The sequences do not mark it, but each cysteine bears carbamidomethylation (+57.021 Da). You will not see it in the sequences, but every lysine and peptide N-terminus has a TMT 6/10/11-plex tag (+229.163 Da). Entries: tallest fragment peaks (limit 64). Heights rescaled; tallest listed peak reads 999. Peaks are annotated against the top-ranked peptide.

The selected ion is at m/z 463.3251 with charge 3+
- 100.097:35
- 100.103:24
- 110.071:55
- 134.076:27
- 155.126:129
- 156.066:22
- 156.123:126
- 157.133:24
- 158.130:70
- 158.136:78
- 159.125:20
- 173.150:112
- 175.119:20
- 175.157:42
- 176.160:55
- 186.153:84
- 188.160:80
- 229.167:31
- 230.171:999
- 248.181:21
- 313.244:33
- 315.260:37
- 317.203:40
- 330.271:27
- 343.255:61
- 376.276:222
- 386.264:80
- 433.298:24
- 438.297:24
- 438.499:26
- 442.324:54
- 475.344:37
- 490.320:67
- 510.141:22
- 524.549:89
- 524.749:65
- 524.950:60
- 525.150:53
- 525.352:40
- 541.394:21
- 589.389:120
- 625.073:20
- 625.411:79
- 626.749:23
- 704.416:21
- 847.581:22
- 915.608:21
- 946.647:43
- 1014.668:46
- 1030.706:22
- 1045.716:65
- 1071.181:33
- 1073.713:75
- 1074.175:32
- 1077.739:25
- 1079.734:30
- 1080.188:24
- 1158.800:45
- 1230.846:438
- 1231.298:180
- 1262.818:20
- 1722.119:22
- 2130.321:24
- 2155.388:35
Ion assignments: 376.276 is y1 | 433.298 is y2 | 490.320 is y3 | 847.581 is y4 | 946.647 is y5 | 1045.716 is y6 | 343.255 is b1 | 442.324 is b2 | 541.394 is b3 | 315.260 is a1 | 230.171 is intact tag
Top hit: LVVKGGK
P(correct): 90%
Theoretical neutral mass: 1386.9531 Da; Error: +0.3 ppm; Cleavages seen: 6 of 6; Neutral mass: 1386.953 Da; Order not shown by the fragments: none

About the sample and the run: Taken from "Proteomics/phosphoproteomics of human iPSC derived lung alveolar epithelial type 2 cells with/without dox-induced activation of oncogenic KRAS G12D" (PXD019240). Taxon: Homo sapiens. Recorded for this sample: strain: iPSC line with NKX2-1 GFP and SFTPC tdTomato reporters; material: iPSC-derived alveolar epithelial type 2 cells; genotype: doxycycline-inducible KRAS G12D in AAVS1; extract: phosphopeptide enrichment; tmt mix: doxycycline vs vehicle. Digestion of the proteins employed trypsin. Acquisition instrument: Q Exactive HF-X. Where isotope peaks gave a fragment's charge, it was converted to its singly charged m/z.